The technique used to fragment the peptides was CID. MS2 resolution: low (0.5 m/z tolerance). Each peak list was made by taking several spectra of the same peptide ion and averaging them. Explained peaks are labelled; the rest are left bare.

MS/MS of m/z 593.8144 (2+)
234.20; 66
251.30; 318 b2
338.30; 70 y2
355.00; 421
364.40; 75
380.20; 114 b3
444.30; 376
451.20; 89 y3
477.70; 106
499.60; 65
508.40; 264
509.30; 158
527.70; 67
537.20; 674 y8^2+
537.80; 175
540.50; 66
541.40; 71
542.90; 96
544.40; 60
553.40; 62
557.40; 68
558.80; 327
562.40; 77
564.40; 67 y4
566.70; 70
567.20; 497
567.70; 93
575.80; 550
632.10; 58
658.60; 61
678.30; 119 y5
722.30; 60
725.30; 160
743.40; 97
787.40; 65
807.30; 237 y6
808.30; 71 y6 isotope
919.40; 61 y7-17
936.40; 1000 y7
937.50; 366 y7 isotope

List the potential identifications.
LHEENIIYR (high, 99%)

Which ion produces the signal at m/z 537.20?
m/z 537.20, ion y8^2+, the last 8 residues (HEENIIYR), charge 2+.